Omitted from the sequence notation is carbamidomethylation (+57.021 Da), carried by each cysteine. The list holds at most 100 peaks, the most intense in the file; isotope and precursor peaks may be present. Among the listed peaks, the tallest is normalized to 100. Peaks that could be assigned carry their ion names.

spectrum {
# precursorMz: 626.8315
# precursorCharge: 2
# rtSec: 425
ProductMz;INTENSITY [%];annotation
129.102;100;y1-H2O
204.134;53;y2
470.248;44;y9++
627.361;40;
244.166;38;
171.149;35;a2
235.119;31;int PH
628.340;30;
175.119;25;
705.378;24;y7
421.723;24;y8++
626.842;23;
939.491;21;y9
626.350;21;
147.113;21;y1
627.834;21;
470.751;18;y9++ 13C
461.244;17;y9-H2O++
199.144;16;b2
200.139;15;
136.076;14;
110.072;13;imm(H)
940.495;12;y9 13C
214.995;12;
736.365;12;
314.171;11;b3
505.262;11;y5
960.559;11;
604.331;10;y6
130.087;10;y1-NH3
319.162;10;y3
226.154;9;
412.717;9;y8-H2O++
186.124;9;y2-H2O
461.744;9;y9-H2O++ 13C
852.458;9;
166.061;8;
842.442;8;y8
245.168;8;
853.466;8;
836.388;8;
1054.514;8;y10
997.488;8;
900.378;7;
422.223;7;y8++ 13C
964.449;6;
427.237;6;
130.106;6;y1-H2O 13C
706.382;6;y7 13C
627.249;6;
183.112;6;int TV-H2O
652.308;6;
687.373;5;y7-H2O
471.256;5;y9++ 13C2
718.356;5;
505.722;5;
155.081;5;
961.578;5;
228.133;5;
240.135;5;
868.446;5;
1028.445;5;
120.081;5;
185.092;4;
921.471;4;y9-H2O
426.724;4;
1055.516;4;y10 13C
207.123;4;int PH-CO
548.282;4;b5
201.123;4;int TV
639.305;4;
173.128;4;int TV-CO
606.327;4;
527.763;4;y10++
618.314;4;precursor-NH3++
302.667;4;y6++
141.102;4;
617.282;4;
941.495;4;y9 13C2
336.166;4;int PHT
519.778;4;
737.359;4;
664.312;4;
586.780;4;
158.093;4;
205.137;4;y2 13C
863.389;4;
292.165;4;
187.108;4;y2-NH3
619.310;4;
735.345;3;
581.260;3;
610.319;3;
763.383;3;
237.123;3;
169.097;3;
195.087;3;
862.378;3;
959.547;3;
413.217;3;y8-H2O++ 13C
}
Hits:
- VVDPHTVSVDGK: 0.99
Mods: none
Elemental formula: C54H89N15O19
Calculated monoisotopic mass: 1251.6459 Da
Precursor error: +2.0 ppm
Protein match: Glutathione reductase (LOC100834653, I1H9E5)
Organism: Brachypodium distachyon
Measured neutral mass: 1251.648 Da
Order taken from the database: S8-V9

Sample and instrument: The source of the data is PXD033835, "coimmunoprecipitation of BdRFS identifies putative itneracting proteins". The specimen is from Brachypodium distachyon. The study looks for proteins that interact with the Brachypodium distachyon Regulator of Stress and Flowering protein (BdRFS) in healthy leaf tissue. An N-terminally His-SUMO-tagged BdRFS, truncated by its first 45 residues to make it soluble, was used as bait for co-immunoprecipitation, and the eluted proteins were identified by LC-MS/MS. Conditions of this sample: material: leaf; health: healthy; extract: co-immunoprecipitation eluate, in-gel trypsin digest. Digestion protease: trypsin. Setup: Q Exactive HF, HCD.